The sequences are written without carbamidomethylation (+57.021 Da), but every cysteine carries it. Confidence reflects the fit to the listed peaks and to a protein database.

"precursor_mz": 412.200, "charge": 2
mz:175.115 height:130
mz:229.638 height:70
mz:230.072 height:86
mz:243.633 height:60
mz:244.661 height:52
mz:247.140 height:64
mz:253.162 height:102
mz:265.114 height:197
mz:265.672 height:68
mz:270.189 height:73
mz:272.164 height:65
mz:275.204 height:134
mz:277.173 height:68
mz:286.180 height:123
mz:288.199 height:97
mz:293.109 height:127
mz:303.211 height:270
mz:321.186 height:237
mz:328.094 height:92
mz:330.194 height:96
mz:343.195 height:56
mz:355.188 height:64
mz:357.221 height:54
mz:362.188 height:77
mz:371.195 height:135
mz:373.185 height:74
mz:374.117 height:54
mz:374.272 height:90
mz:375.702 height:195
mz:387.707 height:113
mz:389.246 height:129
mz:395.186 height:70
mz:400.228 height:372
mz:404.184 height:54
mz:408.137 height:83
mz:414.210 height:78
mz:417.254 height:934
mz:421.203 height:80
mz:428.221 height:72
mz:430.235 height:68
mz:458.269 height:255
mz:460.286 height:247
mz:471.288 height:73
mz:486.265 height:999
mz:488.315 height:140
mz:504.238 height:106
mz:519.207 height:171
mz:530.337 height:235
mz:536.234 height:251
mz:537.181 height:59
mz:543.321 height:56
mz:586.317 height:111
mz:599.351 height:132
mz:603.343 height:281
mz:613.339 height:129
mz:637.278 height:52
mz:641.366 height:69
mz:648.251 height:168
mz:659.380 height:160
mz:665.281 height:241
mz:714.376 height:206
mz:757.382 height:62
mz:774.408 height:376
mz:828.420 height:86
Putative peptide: ESM(ox)ATLR
Assignment confidence: 0.60
Also possible: none found
Measured neutral mass: 822.385 Da
Marked peaks:
288.199 → y2
389.246 → y3
460.286 → y4
543.321 → y5-CH4SO

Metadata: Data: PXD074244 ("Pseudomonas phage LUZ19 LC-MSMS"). Species: Pseudomonas phage LUZ19. SDT buffer lysis (SDS, DTT, 95°C), FASP trypsin digestion; nanoLC on Acclaim PepMap C18 (100 min gradient) with Impact II QTOF, CaptiveSpray nanoBooster, data-dependent CID MS/MS. Protein digestion was performed with trypsin. The mass spectrometer was impact II.